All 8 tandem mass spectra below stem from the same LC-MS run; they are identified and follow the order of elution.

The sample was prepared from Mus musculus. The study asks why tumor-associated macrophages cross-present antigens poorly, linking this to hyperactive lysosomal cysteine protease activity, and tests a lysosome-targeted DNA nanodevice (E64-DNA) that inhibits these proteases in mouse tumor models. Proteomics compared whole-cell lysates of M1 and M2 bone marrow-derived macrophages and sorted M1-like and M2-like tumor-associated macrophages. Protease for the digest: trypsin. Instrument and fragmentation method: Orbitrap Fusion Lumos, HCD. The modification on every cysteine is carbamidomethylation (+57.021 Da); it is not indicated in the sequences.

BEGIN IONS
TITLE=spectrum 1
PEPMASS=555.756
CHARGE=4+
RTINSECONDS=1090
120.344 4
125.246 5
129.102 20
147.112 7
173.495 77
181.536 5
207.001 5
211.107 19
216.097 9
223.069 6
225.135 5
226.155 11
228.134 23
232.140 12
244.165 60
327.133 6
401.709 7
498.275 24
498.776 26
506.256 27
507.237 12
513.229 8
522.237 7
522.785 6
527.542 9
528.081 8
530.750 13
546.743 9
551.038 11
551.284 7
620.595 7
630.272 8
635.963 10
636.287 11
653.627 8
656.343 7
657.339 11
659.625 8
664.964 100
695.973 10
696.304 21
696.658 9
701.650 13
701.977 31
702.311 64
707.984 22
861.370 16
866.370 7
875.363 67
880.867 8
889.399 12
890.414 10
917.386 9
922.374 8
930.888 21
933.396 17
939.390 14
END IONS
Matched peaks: y1 +K 147.112, y2 +P 244.165, y7(2+) 401.709, y9(2+) +EE 530.750, y13(3+) 507.237, y15(2+) +EE 889.399, y16(3+) +Q 635.963, y17(3+) +S 664.964, b2 +VQ 228.134, b17(3+) 659.625, y1-18 129.102, y2-18 226.155, y9-17(2+) 522.237, y15-17(2+) 880.867, b2-17 211.107, b11-18(2+) 636.287
Best hit: VQSQEETRSDEEDRASEPK
Reliability: 0.90

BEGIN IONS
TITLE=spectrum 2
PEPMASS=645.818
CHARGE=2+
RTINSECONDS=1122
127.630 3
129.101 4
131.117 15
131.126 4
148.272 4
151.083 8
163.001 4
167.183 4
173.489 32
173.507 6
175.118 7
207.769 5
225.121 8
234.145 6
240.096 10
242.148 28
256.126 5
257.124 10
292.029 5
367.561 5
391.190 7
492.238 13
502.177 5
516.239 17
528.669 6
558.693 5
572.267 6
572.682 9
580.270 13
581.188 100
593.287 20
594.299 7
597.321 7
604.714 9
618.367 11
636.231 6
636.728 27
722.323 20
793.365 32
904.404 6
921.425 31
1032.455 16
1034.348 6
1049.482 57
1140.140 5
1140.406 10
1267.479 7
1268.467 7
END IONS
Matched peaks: y1 +R 175.118, y3 +SE 391.190, y4 +T 492.238, y5 +T 593.287, y6 +E 722.323, y7 +A 793.365, y8 +Q 921.425, y9 +Q 1049.482, b2 +IQ 242.148, y8-17 904.404, y9-17 1032.455, y9-18(2+) 516.239, y10-18(2+) 580.270, b2-17 225.121, int(QQ) 257.124
Best hit: IQQQAETTSER
Reliability: 0.99

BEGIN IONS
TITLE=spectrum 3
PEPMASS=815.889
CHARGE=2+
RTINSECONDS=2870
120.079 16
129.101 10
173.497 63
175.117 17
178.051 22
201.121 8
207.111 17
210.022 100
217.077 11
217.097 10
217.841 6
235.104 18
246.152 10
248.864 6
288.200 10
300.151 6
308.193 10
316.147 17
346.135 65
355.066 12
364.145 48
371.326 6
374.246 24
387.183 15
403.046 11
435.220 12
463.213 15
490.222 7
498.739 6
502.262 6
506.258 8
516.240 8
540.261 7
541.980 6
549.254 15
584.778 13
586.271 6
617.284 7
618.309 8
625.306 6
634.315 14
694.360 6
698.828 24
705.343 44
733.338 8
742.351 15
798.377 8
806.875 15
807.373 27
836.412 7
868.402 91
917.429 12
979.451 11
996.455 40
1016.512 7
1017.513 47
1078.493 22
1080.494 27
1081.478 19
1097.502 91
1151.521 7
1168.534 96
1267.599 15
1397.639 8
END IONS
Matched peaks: y1 +R 175.117, y2 +A 246.152, y3 +K 374.246, y5 +ED 618.309, y6 +S 705.343, y7 +Y 868.402, y8 +Q 996.455, y8(2+) 498.739, y9 +T 1097.502, y9(2+) 549.254, y10 +A 1168.534, y10(2+) 584.778, y11 +V 1267.599, y11(2+) 634.315, y12(2+) +E 698.828, y13(2+) +S 742.351, b2 +FS 235.104, b3 +E 364.145, b4 +V 463.213, y8-17(2+) 490.222, y10-17 1151.521, y11-18(2+) 625.306, y13-18(2+) 733.338, b2-18 217.097, b3-18 346.135, b5-18 516.240, b6-18 617.284, a2 207.111, a4 435.220, parent-18(2+) 806.875, parent-17(2+) 807.373, int(SE) 217.077, int(EVA) 300.151, int(SEV) 316.147, int(SEVA) 387.183, Imm-F 120.079
Best hit: FSEVATQYSEDKAR
Reliability: 0.99

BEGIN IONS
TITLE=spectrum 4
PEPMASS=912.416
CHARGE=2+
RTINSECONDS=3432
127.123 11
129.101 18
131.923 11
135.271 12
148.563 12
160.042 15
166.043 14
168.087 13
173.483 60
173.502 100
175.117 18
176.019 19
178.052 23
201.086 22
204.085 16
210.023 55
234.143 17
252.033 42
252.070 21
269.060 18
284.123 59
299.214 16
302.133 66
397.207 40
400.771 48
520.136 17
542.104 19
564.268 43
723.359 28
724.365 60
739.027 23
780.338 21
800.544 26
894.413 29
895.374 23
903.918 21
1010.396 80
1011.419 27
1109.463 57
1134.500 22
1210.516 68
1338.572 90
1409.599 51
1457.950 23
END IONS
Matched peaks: y1 +R 175.117, y6 564.268, y8 +TD 780.338, y9 +D 895.374, y10 +D 1010.396, y11 +V 1109.463, y12 +T 1210.516, y14 +GA 1338.572, y15 +A 1409.599, b2 +AE 201.086, b3 +T 302.133, b3-18 284.123, b4-18 397.207, parent-17(2+) 903.918
Best hit: AETLAGATVDDTDGSSGTR
Reliability: 0.99

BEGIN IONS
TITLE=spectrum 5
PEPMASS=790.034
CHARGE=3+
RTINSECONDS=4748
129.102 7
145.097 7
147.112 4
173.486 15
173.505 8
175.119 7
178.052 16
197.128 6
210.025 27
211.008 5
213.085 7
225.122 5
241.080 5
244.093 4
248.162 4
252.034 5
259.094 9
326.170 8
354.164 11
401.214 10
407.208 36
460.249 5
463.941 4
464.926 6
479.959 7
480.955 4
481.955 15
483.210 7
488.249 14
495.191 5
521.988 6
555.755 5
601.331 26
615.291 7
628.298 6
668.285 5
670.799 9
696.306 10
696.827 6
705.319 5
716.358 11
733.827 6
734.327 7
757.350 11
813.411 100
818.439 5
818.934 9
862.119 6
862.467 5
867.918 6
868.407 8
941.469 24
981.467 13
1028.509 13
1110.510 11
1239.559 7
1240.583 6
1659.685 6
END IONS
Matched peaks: y1 +R 175.119, y3 +PE 401.214, y4 +S 488.249, y5 +L 601.331, y6 +D 716.358, y7 +P 813.411, y7(2+) 407.208, y9 +GA 941.469, y10 +S 1028.509, b2 +(pyro)-QL 225.122, b3 +E 354.164, b4 +E 483.210, b6 +GQ 668.285, b9 +KGQ 981.467, b10 +E 1110.510, b10(2+) 555.755, b11 +E 1239.559, b12(2+) +T 670.799, y12-18 1240.583, b13-18(2+) 705.319, b14-18(2+) 733.827, b14-17(2+) 734.327, a2 197.128, a3 326.170, int(PD) 213.085, int(EE-18) 241.080, int(EE) 259.094
Best hit: (pyro)-QLEEGQKGQEETSGAPDLSPER
Reliability: 0.99

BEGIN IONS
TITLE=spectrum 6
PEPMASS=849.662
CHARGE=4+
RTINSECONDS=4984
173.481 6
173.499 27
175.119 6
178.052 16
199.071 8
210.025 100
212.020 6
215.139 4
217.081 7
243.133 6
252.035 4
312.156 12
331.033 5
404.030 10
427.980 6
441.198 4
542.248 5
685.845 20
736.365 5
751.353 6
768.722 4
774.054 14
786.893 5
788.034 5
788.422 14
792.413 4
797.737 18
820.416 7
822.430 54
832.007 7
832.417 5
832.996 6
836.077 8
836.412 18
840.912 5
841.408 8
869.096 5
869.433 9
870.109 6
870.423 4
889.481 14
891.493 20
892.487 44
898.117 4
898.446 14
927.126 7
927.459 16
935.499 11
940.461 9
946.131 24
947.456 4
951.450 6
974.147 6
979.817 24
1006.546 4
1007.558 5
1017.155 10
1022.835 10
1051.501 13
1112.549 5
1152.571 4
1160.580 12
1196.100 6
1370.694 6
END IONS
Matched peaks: y1 +R 175.119, y7 788.422, y8 +F 935.499, y12 1370.694, y12(2+) 685.845, y13(2+) +T 736.365, y14(2+) +T 786.893, y20(2+) 1160.580, y20(3+) 774.054, y21(2+) +A 1196.100, y21(3+) 797.737, y22(3+) +D 836.077, y23(3+) +V 869.096, y24(3+) +S 898.117, y25(3+) +S 927.126, y26(3+) +G 946.131, y27(3+) +T 979.817, y28(3+) +E 1022.835, b2 +ES 217.081, b2-18 199.071, b3-18 312.156, b4-18 441.198, b5-18 542.248, y22(3+) 13C 836.412, y23(3+) 13C 869.433, y25(3+) 13C 927.459
Best hit: ESLETGSSVDAPPRPYHTTPNSHFGTENVLR
Reliability: 0.99

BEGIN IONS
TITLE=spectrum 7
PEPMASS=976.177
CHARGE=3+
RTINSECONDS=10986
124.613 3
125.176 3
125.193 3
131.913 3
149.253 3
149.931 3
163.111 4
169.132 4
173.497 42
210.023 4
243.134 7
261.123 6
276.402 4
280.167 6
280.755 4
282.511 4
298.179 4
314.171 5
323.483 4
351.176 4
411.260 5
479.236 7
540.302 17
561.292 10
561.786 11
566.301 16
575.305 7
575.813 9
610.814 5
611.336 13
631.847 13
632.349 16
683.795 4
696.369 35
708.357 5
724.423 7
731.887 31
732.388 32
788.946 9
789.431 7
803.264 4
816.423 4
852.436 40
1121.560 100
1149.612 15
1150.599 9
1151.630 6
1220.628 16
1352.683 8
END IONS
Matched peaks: y6 708.357, y10 1121.560, y11 +V 1220.628, y11(2+) 610.814, b3 +NHV 351.176, b4 +Q 479.236, b7 +PYI 852.436, b10 +PSI 1149.612, b10(2+) 575.305, b11(2+) +L 631.847, b12(2+) +E 696.369, b13(2+) +A 731.887, b10-18(2+) 566.301, int(LE) 243.134, int(PY) 261.123, int(LEA) 314.171, int(IPSI) 411.260, int(PSILE) 540.302, int(PSILEA) 611.336, b11(2+) 13C 632.349, b13(2+) 13C 732.388
Best hit: NHVQPYIPSILEALMVPTSQGFTEVR
Reliability: 0.90

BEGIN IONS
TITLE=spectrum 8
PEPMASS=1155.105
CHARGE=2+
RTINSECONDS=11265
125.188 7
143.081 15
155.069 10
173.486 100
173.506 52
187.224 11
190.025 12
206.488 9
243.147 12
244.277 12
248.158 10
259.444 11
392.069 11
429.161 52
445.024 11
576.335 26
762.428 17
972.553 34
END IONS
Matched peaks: y2 +KT 248.158, y5 +TLN 576.335, y8 +PLW 972.553, b2 +AA 143.081, a3 243.147, int(PTDD) 429.161
Best hit: AAQPTDDPLSLLDPLWTLNKT
Reliability: 0.90